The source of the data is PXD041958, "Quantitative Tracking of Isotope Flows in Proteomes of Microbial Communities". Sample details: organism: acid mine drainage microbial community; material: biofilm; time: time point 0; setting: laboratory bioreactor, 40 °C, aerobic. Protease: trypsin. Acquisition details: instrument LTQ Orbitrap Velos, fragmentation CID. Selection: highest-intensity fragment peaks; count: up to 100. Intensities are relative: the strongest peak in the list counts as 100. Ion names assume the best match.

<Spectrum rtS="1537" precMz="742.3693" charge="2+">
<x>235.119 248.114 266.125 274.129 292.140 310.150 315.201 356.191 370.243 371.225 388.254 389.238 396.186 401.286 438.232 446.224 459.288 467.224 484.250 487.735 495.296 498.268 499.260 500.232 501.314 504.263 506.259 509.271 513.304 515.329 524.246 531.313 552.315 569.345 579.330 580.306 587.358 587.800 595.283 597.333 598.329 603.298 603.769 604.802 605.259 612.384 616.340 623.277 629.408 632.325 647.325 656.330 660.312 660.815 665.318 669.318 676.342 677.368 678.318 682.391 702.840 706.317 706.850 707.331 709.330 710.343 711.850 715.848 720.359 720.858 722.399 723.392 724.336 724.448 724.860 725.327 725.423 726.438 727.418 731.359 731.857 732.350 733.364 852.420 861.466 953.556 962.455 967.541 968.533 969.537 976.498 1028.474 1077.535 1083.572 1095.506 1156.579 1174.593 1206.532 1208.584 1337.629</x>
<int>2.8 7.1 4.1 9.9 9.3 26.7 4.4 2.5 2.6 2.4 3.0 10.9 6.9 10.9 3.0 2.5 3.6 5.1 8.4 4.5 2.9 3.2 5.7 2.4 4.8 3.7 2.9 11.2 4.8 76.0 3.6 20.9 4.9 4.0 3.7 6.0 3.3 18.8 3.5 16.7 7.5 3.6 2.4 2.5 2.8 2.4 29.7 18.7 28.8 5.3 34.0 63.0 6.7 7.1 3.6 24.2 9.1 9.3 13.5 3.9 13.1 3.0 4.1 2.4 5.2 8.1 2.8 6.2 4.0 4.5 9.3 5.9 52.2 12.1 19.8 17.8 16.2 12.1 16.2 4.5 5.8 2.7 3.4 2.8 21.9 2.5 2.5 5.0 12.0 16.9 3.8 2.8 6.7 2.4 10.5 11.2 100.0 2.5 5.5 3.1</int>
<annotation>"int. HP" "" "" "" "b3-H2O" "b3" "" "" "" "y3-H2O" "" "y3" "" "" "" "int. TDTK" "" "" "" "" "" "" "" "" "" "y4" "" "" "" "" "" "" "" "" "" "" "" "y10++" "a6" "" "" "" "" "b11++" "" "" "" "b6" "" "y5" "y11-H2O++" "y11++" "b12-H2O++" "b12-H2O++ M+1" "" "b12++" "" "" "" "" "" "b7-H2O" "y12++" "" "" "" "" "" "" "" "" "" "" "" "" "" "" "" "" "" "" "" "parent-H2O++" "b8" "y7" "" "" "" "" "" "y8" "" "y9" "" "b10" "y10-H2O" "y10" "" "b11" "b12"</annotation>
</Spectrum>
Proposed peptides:
  ATHPTDTKQDLEK (prob. 99%)
Modifications: none
Molecular formula: C62H102N18O24
Theoretical neutral mass: 1482.7314 Da
Mass error: -5.0 ppm
Explained intensity: 40%
Cleavages seen: 11 of 12
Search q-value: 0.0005
Neutral mass: 1482.724 Da